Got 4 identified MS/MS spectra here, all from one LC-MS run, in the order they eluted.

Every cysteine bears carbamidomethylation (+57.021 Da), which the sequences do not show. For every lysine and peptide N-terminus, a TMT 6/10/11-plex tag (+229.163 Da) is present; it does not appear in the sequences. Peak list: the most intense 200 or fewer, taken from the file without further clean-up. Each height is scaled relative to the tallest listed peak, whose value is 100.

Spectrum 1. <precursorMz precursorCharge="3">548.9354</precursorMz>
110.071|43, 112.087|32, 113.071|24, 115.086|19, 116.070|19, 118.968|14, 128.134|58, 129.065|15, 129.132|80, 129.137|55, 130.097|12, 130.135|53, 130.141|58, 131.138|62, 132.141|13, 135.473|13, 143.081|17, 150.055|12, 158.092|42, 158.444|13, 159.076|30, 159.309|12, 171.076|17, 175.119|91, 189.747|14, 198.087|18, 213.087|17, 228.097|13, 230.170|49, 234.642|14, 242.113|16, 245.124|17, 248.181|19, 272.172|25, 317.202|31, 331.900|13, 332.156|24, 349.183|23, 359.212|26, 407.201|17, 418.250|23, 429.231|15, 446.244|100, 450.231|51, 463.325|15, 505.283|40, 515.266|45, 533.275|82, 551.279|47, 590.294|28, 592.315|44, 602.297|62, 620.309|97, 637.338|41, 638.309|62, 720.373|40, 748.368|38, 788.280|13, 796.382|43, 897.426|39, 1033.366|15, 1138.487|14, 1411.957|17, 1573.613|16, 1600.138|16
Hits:
1) SESSQTGTSTTSSR: very strong, 99%
Modifications: only the fixed ones; Calculated mass: 1643.7801 Da; Protein's organism: Homo sapiens; Neutral mass: 1643.784 Da
Labelled peaks:
175.119  y1+
349.183  y3+
450.231  y4+
551.279  y5+
638.309  y6+
796.382  y8+
897.426  y9+
317.202  b1+
446.244  b2+
533.275  b3+
620.309  b4+
748.368  b5+
158.092  y1-NH3+
245.124  y2-NH3+
332.156  y3-NH3+
515.266  b3-H2O+
602.297  b4-H2O+
418.250  a2+
505.283  a3+
592.315  a4+
720.373  a5+
159.076  int. TG
112.087  imm(R-NH3)
230.170  cleaved tag
128.134  reporter
129.132  reporter
129.137  reporter
130.135  reporter
130.141  reporter
131.138  reporter
132.141  reporter isotope

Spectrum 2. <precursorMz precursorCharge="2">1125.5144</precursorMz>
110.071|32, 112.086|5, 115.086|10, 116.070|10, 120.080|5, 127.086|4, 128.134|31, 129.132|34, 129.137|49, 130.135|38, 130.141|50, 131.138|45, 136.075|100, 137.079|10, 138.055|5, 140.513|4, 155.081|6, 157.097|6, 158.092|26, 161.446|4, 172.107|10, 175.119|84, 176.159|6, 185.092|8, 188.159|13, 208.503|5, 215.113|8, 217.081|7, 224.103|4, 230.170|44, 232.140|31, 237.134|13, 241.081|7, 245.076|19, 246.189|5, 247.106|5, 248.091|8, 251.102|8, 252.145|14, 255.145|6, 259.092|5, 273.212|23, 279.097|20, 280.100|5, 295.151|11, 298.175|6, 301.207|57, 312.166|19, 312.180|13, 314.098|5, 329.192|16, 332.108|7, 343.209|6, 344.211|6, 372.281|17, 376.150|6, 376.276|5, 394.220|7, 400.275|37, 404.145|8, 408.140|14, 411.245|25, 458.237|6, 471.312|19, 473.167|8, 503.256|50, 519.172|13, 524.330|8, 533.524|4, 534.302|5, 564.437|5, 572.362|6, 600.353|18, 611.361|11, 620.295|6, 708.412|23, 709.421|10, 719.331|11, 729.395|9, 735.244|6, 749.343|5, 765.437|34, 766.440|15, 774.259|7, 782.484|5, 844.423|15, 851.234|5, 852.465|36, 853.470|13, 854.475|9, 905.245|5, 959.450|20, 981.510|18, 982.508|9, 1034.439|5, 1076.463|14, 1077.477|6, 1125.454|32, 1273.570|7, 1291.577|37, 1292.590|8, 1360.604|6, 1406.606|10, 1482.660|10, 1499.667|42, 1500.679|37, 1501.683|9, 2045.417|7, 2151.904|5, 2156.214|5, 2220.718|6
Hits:
1) AVAEEDN(deam)GSIGEETDSSPGR: strong, 90%
Modifications: deamidation on N7; Calculated mass: 2249.0134 Da; Protein's organism: Homo sapiens; Neutral mass: 2249.014 Da
Labelled peaks:
175.119  y1+
232.140  y2+
329.192  y3+
503.256  y5+
719.331  y7+
1034.439  y10+
1291.577  y13+
1406.606  y14+
301.207  b1+
400.275  b2+
471.312  b3+
600.353  b4+
729.395  b5+
844.423  b6+
959.450  b7+
158.092  y1-NH3+
215.113  y2-NH3+
312.166  y3-NH3+
1273.570  y13-H2O+
273.212  a1+
372.281  a2+
572.362  a4+
112.086  imm(R-NH3)
230.170  cleaved tag
128.134  reporter
129.132  reporter
129.137  reporter
130.135  reporter
130.141  reporter
131.138  reporter
1292.590  y13+ isotope

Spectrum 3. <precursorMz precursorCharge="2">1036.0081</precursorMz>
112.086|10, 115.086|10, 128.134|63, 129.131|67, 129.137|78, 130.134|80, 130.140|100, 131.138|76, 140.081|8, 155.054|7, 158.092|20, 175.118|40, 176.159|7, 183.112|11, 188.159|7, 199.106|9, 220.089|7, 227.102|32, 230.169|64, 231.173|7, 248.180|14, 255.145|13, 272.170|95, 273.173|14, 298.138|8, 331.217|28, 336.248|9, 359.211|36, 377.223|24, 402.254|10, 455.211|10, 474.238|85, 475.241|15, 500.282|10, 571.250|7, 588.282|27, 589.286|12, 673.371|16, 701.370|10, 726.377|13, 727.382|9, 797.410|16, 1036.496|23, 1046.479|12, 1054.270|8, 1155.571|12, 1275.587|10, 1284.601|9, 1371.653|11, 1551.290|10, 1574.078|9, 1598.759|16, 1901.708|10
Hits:
1) EN(deam)NISEEVEAPEVEPR: strong, 95%
Modifications: deamidation on N2; Calculated mass: 2069.9956 Da; Protein's organism: Homo sapiens; Neutral mass: 2070.002 Da
Labelled peaks:
175.118  y1+
272.170  y2+
500.282  y4+
726.377  y6+
797.410  y7+
359.211  b1+
474.238  b2+
588.282  b3+
701.370  b4+
1046.479  b7+
158.092  y1-NH3+
255.145  y2-NH3+
571.250  b3-NH3+
331.217  a1+
673.371  a4+
199.106  int. PE-CO
227.102  int. PE
298.138  int. EAP
455.211  int. PEVE
112.086  imm(R-NH3)
230.169  cleaved tag
128.134  reporter
129.131  reporter
129.137  reporter
130.134  reporter
130.140  reporter
131.138  reporter
231.173  cleaved tag isotope
273.173  y2+ isotope
475.241  b2+ isotope
589.286  b3+ isotope
727.382  y6+ isotope

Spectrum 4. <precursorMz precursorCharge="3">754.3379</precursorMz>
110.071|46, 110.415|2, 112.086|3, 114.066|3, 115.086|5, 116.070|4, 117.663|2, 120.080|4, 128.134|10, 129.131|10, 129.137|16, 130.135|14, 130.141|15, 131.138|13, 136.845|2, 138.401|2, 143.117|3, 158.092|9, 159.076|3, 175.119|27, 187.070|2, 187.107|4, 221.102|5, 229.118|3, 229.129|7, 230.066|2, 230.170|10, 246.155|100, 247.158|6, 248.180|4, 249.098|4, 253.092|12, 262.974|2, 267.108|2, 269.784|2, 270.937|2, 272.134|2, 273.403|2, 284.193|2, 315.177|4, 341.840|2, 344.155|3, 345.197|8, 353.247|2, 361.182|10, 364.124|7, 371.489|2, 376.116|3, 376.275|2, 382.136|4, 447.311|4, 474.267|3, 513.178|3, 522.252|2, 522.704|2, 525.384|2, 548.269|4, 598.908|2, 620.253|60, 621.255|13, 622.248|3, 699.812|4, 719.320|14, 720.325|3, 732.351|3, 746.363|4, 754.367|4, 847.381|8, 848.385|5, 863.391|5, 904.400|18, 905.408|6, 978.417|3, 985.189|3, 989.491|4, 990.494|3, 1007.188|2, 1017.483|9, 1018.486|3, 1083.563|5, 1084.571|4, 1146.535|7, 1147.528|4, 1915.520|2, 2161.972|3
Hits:
1) DCDVQGLEHDMEEIN(deam)AR: very strong, 99%
Modifications: deamidation on N15; Calculated mass: 2259.9939 Da; Protein's organism: Homo sapiens; Neutral mass: 2259.992 Da
Labelled peaks:
175.119  y1+
246.155  y2+
361.182  y3+
474.267  y4+
732.351  y6+
863.391  y7+
978.417  y8+
345.197  b1+
620.253  b3+
719.320  b4+
847.381  b5+
904.400  b6+
1017.483  b7+
1146.535  b8+
699.812  b10++
158.092  y1-NH3+
229.129  y2-NH3+
344.155  y3-NH3+
989.491  a7+
159.076  int. N(deam)A-CO
187.070  int. N(deam)A
229.118  int. IN(deam)
249.098  int. EH-H2O
253.092  int. HD
267.108  int. EH
364.124  int. EHD-H2O
376.116  int. DME
382.136  int. EHD
513.178  int. EHDM
110.071  imm(H)
112.086  imm(R-NH3)
230.170  cleaved tag
128.134  reporter
129.131  reporter
129.137  reporter
130.135  reporter
130.141  reporter
131.138  reporter
247.158  y2+ isotope
621.255  b3+ isotope
720.325  b4+ isotope
848.385  b5+ isotope
905.408  b6+ isotope
990.494  a7+ isotope
1018.486  b7+ isotope

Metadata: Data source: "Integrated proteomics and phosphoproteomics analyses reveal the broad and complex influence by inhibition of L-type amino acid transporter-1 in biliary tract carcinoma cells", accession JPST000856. Organism(s): Homo sapiens. Experimental condition: strain: KKU-213; material: biliary tract cancer cells; extract: whole proteome. The proteins had been digested by trypsin. The spectra were recorded on Q Exactive.